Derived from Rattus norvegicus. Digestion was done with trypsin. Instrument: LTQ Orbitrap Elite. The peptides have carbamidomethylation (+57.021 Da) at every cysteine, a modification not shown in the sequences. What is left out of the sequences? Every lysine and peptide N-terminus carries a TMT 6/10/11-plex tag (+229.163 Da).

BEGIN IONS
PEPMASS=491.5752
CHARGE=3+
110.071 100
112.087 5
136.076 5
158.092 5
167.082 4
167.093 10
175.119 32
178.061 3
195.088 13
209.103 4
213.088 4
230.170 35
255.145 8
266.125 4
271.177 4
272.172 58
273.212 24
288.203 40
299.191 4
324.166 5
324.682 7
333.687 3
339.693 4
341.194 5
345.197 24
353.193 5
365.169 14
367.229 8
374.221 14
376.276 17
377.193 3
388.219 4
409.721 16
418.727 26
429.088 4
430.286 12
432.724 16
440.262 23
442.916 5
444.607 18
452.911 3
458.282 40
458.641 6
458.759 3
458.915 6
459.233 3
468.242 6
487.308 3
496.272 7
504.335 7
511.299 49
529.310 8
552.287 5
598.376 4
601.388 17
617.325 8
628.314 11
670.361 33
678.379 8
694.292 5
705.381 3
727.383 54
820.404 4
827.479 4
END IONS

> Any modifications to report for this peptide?
Yes. Modification entry: phosphorylation on S9.

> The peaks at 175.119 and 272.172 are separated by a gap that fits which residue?
The separation is 97.053, consistent with proline (P) at residue mass 97.053.

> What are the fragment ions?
[(110.071, "immonium H"), (112.087, "immonium R-NH3"), (158.092, "y1-NH3+"), (167.093, "internal-GH-CO"), (175.119, "y1+"), (195.088, "internal-GH"), (209.103, "internal-HA"), (213.088, "internal-PD"), (230.170, "tag ion"), (255.145, "y2-NH3+"), (266.125, "internal-GHA"), (272.172, "y2+"), (324.682, "y6-H3PO4++"), (341.194, "y3-H3PO4+"), (345.197, "b1+"), (353.193, "y7-H3PO4++"), (430.286, "a2+"), (432.724, "b6++"), (440.262, "y4-H3PO4+"), (458.282, "b2+"), (458.915, "parent-H3PO4+++"), (459.233, "b7-H2O++"), (468.242, "b7++"), (511.299, "y5-H3PO4+"), (552.287, "b9-H3PO4++"), (670.361, "b4+"), (705.381, "y7-H3PO4+"), (727.383, "b5+"), (820.404, "y8-H3PO4+")]

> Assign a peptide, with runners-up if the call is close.
DLPDGHAVS[Phospho]PR
ID confidence: 99%

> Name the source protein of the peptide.
RCG58914 (Camsap3, A6KQ12), residues 342 to 352.

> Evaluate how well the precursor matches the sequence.
Calculated m/z 491.5747 implies an error of +1.0 ppm.